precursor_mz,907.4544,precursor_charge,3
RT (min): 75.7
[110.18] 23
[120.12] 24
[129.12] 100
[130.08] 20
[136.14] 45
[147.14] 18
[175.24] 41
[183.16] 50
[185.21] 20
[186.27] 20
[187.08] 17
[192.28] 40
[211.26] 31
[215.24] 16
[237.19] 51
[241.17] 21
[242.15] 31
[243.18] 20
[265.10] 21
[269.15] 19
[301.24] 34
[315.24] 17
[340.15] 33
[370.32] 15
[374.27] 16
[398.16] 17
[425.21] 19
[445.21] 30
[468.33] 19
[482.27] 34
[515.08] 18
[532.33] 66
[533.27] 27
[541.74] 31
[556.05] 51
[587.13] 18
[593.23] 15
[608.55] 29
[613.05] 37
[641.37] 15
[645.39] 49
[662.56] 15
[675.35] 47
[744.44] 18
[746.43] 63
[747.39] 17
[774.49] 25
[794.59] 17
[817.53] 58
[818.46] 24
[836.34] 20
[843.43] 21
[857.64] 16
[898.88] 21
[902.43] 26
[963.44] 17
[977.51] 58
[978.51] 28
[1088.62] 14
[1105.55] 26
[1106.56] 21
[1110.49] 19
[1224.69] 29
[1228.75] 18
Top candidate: YTPLEGLTHSQFIQQC(+57.02)ATISAAQR
Conf.: high, 99%
Modified residues: carbamidomethylation on C16; Elemental formula: C118H186N34O38S; Theoretical neutral mass: 2719.3388 Da; Bond coverage: 12 of 23; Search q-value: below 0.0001; Precursor neutral mass: 2719.341 Da
Peak labels:
  532.33 y5
  746.43 y7
  817.53 y8
  977.51 y9
  237.19 a2
  645.39 y6
  136.14 Y immonium
  175.24 y1
  445.21 y4
  978.51 y9+i
  533.27 y5+i
  1105.55 y10
  774.49 b7
  818.46 y8+i
  120.12 F immonium
  110.18 H immonium
  265.10 b2
  1106.56 y10+i
  744.44 b13^2
  1228.75 y22^2
  374.27 y3
  1088.62 y10-NH3

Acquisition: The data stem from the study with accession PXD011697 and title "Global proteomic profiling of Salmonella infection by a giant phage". The sample is from Salmonella phage SPN3US. Conditions of this sample: material: cells; medium: M9CA medium with glucose. Enzyme: trypsin. Run on Orbitrap Fusion Lumos. Fragment masses are of low resolution, good to about 0.5 m/z.